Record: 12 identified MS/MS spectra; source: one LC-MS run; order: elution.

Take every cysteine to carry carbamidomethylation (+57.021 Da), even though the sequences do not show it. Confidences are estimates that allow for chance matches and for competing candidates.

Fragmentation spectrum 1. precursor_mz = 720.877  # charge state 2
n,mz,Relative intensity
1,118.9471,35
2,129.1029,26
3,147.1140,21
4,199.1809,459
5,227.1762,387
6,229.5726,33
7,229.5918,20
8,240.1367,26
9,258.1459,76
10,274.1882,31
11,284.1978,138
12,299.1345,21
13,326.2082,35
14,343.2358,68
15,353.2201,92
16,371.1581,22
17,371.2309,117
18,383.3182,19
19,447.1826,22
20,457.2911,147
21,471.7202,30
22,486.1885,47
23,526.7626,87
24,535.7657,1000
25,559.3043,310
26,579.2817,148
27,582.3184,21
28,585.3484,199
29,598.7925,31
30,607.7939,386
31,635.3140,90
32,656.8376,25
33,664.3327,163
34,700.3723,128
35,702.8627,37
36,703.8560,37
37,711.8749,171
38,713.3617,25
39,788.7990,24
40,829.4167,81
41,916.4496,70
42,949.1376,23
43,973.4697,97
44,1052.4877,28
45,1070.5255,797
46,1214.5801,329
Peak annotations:
y1	147.1140
y4	457.2911
y6	585.3484
y7	700.3723
y8	829.4167
y9	916.4496
y10	973.4697
y11	1070.5255
y11²⁺	535.7657
y12²⁺	579.2817
y13	1214.5801
y13²⁺	607.7939
y14²⁺	664.3327
b2	227.1762
b3	284.1978
b4	371.2309
y1-H2O	129.1029
y11-H2O²⁺	526.7626
y13-H2O²⁺	598.7925
b4-H2O	353.2201
a2	199.1809
a4	343.2358
precursor-H2O²⁺	711.8749
LGS-H2O internal	240.1367
LGS internal	258.1459
GSPG internal	299.1345
PGSE internal	371.1581
Sequence: LLGSPGSEDGAPRGK
Confidence in the match: 99%
Theoretical neutral mass: 1439.7369 Da; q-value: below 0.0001

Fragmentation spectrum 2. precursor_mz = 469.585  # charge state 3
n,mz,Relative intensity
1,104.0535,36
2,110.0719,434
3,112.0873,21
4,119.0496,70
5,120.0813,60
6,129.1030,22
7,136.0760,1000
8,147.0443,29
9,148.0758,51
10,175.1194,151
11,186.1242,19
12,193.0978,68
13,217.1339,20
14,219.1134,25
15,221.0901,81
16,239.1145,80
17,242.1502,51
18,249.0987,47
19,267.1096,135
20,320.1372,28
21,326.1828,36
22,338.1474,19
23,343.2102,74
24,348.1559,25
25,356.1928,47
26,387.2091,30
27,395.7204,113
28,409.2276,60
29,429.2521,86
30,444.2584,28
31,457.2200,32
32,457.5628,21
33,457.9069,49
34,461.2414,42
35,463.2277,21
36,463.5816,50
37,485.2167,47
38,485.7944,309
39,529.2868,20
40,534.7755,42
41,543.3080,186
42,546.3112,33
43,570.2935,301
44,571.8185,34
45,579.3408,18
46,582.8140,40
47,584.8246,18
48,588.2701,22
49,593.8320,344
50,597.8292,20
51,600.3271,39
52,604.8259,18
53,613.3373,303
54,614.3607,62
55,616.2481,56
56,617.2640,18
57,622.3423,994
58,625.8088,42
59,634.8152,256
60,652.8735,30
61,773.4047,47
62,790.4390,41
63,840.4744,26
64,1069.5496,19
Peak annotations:
y1	175.1194
y3	343.2102
y4	444.2584
y6	614.3607
y8²⁺	429.2521
y9²⁺	485.7944
y10²⁺	543.3080
y11²⁺	593.8320
y12²⁺	622.3423
b2	221.0901
y3-NH3	326.1828
y8-NH3	840.4744
y11-H2O²⁺	584.8246
y12-H2O²⁺	613.3373
a2	193.0978
precursor-H2O³⁺	463.5816
imm. R-NH3	112.0873
imm. Y	136.0760
Sequence: YGTDLSRGLTPAR
Confidence in the match: 99%
Theoretical neutral mass: 1405.7314 Da; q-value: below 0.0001
Another precursor seems to contribute: HEAFMPFSAGRR, 3+, precursor 469.23. Ions: b2 267.1096, b3 338.1474, b4 485.2167, y5 546.3112, y7 790.4390

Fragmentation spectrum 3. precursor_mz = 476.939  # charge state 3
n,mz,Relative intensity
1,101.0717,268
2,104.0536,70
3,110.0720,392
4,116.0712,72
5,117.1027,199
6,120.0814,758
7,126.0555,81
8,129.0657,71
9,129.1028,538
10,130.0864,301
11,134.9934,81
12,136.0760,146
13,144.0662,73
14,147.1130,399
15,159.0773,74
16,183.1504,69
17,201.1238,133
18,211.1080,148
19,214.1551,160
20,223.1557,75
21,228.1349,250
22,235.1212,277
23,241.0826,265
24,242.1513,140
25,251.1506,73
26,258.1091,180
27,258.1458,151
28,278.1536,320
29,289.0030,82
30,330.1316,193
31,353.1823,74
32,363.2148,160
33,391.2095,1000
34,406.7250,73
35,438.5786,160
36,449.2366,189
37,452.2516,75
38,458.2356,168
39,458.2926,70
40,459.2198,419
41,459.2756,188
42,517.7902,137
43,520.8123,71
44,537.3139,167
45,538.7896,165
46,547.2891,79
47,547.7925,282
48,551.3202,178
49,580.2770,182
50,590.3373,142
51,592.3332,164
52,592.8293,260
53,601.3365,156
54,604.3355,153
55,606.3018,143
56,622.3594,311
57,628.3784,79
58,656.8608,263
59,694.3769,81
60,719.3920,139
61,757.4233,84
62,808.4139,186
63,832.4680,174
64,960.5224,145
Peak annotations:
y1	147.1130
y2	278.1536
y5	606.3018
y6	719.3920
y7	832.4680
y8	960.5224
y9²⁺	537.3139
y10²⁺	601.3365
b2	228.1349
y1-H2O	129.1028
y1-NH3	130.0864
y10-H2O²⁺	592.3332
y10-NH3²⁺	592.8293
y11-NH3²⁺	656.8608
b2-NH3	211.1080
b4-NH3	452.2516
imm. Q	101.0717
imm. M	104.0536
Sequence: VQQIQLLGRDMK
Confidence in the match: 99%
Theoretical neutral mass: 1427.7919 Da; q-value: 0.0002

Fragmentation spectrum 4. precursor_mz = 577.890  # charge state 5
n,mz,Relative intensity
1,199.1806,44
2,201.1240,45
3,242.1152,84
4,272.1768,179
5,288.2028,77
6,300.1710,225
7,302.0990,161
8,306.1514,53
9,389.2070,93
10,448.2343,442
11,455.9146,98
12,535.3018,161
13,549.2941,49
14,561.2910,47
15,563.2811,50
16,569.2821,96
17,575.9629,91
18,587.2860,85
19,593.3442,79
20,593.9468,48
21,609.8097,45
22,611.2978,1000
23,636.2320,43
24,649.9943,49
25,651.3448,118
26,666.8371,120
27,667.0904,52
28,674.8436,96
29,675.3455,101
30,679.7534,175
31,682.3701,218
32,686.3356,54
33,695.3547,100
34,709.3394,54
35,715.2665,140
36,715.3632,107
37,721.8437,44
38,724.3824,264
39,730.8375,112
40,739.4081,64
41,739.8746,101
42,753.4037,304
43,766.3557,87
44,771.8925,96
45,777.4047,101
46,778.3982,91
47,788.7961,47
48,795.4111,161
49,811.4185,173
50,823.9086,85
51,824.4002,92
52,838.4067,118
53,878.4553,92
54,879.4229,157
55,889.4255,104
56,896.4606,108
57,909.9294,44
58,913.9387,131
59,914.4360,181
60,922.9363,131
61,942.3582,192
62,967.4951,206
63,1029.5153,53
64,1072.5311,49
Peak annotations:
y2	288.2028
y3	448.2343
y4	611.2978
y4²⁺	306.1514
y5	724.3824
y6	811.4185
b2	300.1710
b15²⁺	889.4255
y12-H2O²⁺	715.3632
b19-H2O²⁺	1072.5311
a2	272.1768
Sequence: LWGCEGETRVIHHTTPVTSLYCLR
Confidence in the match: 90%
Theoretical neutral mass: 2884.4113 Da; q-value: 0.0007

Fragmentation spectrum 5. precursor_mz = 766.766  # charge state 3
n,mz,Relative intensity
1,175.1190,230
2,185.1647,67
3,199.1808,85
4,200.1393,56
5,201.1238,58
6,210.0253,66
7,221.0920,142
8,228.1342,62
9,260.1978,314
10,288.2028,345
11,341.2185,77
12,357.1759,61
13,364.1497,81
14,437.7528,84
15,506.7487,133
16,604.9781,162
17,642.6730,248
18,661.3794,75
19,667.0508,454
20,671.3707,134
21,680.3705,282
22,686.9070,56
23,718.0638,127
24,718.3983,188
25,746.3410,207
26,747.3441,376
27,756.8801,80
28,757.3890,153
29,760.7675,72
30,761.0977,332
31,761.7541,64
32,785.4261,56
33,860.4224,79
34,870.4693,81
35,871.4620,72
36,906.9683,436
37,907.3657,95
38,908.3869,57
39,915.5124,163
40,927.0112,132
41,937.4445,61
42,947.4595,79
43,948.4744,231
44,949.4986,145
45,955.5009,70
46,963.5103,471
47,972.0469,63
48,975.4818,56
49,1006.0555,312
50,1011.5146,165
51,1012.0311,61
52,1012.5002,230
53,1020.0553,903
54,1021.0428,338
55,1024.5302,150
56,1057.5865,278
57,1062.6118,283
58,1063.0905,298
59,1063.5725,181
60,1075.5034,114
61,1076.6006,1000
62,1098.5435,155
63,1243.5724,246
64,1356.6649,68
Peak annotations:
y2	260.1978
y11²⁺	686.9070
y16³⁺	667.0508
y17²⁺	1057.5865
b4	357.1759
b15²⁺	906.9683
b16²⁺	963.5103
b17²⁺	1020.0553
b18²⁺	1076.6006
precursor-H2O³⁺	760.7675
precursor-NH3³⁺	761.0977
Sequence: ALDGLWNRHHVERVEIILK
Confidence in the match: 90%
Theoretical neutral mass: 2297.2757 Da; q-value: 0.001

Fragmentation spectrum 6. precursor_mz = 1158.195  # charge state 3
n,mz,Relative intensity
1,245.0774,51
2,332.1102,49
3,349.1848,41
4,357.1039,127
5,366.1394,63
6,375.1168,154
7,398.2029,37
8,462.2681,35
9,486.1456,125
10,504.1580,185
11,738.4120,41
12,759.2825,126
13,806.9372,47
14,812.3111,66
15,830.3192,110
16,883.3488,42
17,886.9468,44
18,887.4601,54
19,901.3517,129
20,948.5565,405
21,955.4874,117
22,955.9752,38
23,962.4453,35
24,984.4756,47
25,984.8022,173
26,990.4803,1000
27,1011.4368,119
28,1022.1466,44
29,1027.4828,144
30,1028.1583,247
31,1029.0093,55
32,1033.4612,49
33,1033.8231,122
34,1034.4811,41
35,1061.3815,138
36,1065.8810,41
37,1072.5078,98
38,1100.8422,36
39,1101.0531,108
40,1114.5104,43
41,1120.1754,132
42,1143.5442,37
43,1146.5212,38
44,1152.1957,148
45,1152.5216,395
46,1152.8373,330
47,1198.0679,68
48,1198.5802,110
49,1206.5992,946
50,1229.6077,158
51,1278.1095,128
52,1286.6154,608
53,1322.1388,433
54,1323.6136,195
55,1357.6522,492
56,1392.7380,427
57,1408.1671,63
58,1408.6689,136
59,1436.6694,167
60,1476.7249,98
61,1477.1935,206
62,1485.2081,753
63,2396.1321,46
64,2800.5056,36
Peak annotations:
y3	349.1848
y4	462.2681
y6	738.4120
y8	948.5565
y14²⁺	806.9372
y15²⁺	886.9468
y16²⁺	955.4874
y17²⁺	1029.0093
y19²⁺	1101.0531
y21²⁺	1206.5992
y22²⁺	1286.6154
y23²⁺	1322.1388
y24²⁺	1357.6522
y25²⁺	1408.1671
y26²⁺	1436.6694
y27²⁺	1485.2081
y30³⁺	1100.8422
b4	375.1168
b5	504.1580
b8	759.2825
b9	830.3192
b10	901.3517
b11	1061.3815
y21-NH3²⁺	1198.0679
y22-NH3²⁺	1278.1095
b4-H2O	357.1039
b5-H2O	486.1456
b9-H2O	812.3111
b10-H2O	883.3488
precursor-H2O³⁺	1152.1957
precursor-NH3³⁺	1152.5216
DE internal	245.0774
SDE internal	332.1102
PGTAA internal	398.2029
y25²⁺ iso1	1408.6689
Sequence: DGSDEPGTAACPNGSFHCTNTGYKPLYILSSR
Confidence in the match: 99%
Theoretical neutral mass: 3471.5460 Da; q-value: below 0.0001

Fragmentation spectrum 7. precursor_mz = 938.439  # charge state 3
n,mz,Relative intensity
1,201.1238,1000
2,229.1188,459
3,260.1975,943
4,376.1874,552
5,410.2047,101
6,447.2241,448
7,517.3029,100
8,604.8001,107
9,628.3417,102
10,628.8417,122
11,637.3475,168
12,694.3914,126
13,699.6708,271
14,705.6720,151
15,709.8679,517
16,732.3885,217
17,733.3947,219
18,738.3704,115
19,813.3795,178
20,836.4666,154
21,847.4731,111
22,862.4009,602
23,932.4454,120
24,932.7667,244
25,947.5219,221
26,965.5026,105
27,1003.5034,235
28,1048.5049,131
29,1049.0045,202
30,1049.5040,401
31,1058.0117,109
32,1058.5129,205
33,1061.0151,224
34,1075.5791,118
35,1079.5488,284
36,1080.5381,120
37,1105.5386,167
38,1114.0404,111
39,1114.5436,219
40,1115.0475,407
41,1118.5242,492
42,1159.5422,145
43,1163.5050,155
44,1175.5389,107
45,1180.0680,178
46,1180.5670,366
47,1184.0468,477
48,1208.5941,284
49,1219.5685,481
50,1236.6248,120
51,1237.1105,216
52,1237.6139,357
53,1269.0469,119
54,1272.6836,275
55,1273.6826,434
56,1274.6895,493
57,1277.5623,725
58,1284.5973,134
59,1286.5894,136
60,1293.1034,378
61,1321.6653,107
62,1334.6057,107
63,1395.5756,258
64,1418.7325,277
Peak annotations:
y2	260.1975
y5	694.3914
y7	836.4666
y8	965.5026
y9	1079.5488
y10	1208.5941
y10²⁺	604.8001
y11	1321.6653
y12	1418.7325
y12²⁺	709.8679
y17²⁺	1003.5034
y18²⁺	1061.0151
y19²⁺	1118.5242
y20²⁺	1184.0468
y21²⁺	1219.5685
y21³⁺	813.3795
y22²⁺	1293.1034
y22³⁺	862.4009
b2	229.1188
b3	376.1874
b4	447.2241
b12	1395.5756
b22²⁺	1277.5623
y20-NH3²⁺	1175.5389
y22-NH3²⁺	1284.5973
b22-NH3²⁺	1269.0469
a2	201.1238
precursor-NH3³⁺	932.7667
Sequence: DIFAMDDKSENEPIENEAARYDLK
Confidence in the match: 99%
Theoretical neutral mass: 2812.2862 Da; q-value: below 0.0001

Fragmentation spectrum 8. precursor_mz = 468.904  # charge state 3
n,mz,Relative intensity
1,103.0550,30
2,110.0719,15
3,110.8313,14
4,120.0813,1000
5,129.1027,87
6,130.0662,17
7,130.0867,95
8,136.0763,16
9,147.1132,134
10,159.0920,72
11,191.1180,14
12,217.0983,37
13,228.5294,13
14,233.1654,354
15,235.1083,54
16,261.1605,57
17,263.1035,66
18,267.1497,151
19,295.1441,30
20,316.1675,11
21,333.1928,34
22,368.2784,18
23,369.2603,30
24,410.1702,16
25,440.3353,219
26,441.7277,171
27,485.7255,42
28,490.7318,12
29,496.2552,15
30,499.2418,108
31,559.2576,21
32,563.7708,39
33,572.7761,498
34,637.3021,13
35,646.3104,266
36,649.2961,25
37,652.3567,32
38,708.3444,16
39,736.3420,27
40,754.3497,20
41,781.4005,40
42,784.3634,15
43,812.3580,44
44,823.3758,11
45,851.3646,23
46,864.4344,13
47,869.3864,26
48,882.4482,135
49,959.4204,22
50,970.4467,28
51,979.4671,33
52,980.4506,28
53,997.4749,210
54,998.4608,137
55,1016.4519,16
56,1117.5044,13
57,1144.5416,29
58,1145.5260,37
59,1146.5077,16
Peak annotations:
y1	147.1132
y2	333.1928
y3	496.2552
y4	652.3567
y5	781.4005
y6	882.4482
y6²⁺	441.7277
y7	997.4749
y7²⁺	499.2418
y8	1144.5416
y8²⁺	572.7761
y9²⁺	646.3104
b2	261.1605
y1-H2O	129.1027
y1-NH3	130.0867
y2-NH3	316.1675
y6-H2O	864.4344
y7-H2O	979.4671
y7-NH3	980.4506
y7-NH3²⁺	490.7318
y8-H2O²⁺	563.7708
y9-H2O²⁺	637.3021
a2	233.1654
FD-CO internal	235.1083
FD internal	263.1035
FF-CO internal	267.1497
FF internal	295.1441
FFD internal	410.1702
imm. F	120.0813
imm. Y	136.0763
imm. W	159.0920
Sequence: LFFDTERYWK
Confidence in the match: 99%
Theoretical neutral mass: 1403.6874 Da; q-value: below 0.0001

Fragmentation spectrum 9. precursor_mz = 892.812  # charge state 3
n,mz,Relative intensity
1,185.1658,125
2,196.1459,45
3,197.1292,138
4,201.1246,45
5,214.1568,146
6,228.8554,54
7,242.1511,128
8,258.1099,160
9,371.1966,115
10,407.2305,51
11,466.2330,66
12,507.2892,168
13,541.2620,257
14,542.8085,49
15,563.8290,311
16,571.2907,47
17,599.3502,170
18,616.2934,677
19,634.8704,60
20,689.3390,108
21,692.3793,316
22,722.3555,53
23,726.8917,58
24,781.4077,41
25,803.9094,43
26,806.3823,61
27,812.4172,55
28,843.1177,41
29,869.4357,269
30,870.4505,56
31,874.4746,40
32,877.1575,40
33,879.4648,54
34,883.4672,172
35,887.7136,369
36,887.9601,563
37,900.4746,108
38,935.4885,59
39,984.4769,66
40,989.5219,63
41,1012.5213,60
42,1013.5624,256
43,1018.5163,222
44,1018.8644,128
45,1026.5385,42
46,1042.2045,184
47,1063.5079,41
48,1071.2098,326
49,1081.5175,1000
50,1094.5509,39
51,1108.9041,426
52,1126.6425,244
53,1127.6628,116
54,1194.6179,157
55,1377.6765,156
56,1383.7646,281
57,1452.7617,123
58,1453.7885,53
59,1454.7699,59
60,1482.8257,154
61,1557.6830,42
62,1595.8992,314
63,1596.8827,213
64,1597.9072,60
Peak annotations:
y5	616.2934
y7	812.4172
y8	869.4357
y9	984.4769
y10	1081.5175
y10²⁺	541.2620
y11	1194.6179
b8	900.4746
b9	1013.5624
b9²⁺	507.2892
b10	1126.6425
b10²⁺	563.8290
b11²⁺	599.3502
b12²⁺	634.8704
b13	1383.7646
b13²⁺	692.3793
b14	1482.8257
b15	1595.8992
y10-H2O	1063.5079
b8-NH3	883.4672
a2	185.1658
PV internal	197.1292
TV internal	201.1246
AAD internal	258.1099
IAAD internal	371.1966
PDGPV internal	466.2330
Sequence: VLEDSRTVLIAADVLPDGPVPQDEK
Confidence in the match: 99%
Theoretical neutral mass: 2675.4018 Da; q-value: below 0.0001

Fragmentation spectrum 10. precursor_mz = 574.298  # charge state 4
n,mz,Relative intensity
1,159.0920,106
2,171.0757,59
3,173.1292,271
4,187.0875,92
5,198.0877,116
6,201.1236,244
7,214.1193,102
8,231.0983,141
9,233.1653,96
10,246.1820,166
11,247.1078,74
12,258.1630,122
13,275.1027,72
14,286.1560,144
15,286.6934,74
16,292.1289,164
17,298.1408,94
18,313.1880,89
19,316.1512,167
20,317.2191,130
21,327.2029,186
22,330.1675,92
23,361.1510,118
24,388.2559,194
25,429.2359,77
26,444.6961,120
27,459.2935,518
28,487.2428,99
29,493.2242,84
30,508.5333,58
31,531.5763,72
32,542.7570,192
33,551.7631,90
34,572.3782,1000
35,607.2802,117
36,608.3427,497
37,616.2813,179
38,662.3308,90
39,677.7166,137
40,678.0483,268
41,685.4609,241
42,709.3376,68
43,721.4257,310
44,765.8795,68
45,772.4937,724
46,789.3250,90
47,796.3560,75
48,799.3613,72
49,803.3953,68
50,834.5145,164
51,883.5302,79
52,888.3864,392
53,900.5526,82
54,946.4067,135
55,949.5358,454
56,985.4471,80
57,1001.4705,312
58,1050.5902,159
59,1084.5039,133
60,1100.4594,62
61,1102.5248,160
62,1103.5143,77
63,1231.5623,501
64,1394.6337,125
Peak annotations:
y2	246.1820
y3	317.2191
y4	388.2559
y5	459.2935
y6	572.3782
y6²⁺	286.6934
y7	685.4609
y8	772.4937
y9	900.5526
b2	286.1560
b7	888.3864
b7²⁺	444.6961
b8	1001.4705
b9	1102.5248
b9²⁺	551.7631
b10	1231.5623
b10²⁺	616.2813
b11	1394.6337
y9-NH3	883.5302
b9-H2O	1084.5039
b9-H2O²⁺	542.7570
b10-H2O²⁺	607.2802
b13-H2O²⁺	796.3560
a2	258.1630
SI-CO internal	173.1292
SI internal	201.1236
AAA internal	214.1193
TE internal	231.0983
YQ internal	292.1289
AAAV internal	313.1880
LAAA internal	327.2029
DIT internal	330.1675
imm. W	159.0920
Sequence: VWSRDEDITEYQSILAAAVK
Confidence in the match: 99%
Theoretical neutral mass: 2293.1590 Da; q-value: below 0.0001

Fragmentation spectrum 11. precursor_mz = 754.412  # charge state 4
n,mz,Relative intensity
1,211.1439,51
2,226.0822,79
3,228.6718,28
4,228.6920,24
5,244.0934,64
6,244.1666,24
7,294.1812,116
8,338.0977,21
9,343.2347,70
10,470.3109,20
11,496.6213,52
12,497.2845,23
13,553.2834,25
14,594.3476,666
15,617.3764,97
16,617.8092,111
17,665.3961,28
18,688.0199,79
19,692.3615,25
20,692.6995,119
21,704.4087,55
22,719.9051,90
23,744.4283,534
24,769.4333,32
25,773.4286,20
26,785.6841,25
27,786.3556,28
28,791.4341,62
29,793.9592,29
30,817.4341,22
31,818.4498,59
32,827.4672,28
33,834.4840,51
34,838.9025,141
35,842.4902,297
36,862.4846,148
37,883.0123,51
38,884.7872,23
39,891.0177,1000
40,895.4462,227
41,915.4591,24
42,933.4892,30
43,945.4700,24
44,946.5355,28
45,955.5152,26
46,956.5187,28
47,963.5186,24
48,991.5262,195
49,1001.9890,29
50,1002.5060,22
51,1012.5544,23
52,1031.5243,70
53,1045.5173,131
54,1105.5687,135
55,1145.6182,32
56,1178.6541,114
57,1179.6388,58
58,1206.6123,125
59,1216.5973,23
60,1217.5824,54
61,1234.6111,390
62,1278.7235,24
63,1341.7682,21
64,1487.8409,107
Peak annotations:
y3	343.2347
y6	665.3961
y10	1178.6541
y13	1487.8409
y13²⁺	744.4283
y13³⁺	496.6213
y14²⁺	793.9592
y15²⁺	842.4902
y16²⁺	891.0177
y16³⁺	594.3476
y18²⁺	1012.5544
b4	470.3109
b5	617.3764
b6	704.4087
b7	791.4341
b8	862.4846
b9	991.5262
b10	1105.5687
b10²⁺	553.2834
b11	1234.6111
b11²⁺	617.8092
y17-H2O²⁺	946.5355
b7-H2O	773.4286
b11-H2O	1216.5973
b11-NH3	1217.5824
a8	834.4840
a11	1206.6123
PL internal	211.1439
EN-H2O internal	226.0822
EN internal	244.0934
PPV internal	294.1812
Sequence: LRSLFSSAENEPPVPLVGNWRPPQPVK
Confidence in the match: 99%
Theoretical neutral mass: 3013.6138 Da; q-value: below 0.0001

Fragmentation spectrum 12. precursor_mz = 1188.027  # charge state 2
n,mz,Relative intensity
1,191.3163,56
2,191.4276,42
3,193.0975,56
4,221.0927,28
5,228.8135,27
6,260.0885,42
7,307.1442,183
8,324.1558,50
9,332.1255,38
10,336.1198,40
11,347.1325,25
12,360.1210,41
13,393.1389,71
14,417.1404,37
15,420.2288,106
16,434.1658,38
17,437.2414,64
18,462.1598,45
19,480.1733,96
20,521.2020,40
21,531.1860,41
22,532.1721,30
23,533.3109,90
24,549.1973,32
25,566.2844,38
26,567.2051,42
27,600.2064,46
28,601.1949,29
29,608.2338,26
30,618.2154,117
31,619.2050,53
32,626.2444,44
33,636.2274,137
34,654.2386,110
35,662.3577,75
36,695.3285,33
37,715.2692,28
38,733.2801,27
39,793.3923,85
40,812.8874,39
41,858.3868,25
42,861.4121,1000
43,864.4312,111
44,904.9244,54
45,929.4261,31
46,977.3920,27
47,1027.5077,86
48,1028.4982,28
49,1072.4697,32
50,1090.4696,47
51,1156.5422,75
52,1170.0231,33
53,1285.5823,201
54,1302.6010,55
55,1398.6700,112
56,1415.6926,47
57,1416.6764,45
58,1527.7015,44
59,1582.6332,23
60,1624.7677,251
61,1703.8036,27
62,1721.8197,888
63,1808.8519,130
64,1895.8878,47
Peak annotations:
y2	307.1442
y3	420.2288
y4	533.3109
y5	662.3577
y6	793.3923
y7	864.4312
y8	1027.5077
y9	1156.5422
y10	1285.5823
y11	1398.6700
y12	1527.7015
y13	1624.7677
y13²⁺	812.8874
y14	1721.8197
y14²⁺	861.4121
y15	1808.8519
y15²⁺	904.9244
y16	1895.8878
b2	221.0927
b4	393.1389
b5	480.1733
b6	567.2051
b7	654.2386
b10	977.3920
b11	1090.4696
y14-H2O	1703.8036
b5-H2O	462.1598
b6-H2O	549.1973
b7-H2O	636.2274
b8-H2O	733.2801
b11-H2O	1072.4697
a2	193.0975
a7	626.2444
GDS internal	260.0885
PPE internal	324.1558
AME internal	332.1255
YGD internal	336.1198
PPEI internal	437.2414
PPEIE internal	566.2844
PPEIEE internal	695.3285
Sequence: GYGDSSSPPEIEEYAMELLCK
Confidence in the match: 99%
Theoretical neutral mass: 2374.0345 Da; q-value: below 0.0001

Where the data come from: Species: Mus musculus. Experimental condition: material: primary hepatocytes; genotype: liver-specific Cluh knockout. Digest: trypsin. The mass spectrometer used was Q Exactive, with HCD as the fragmentation method.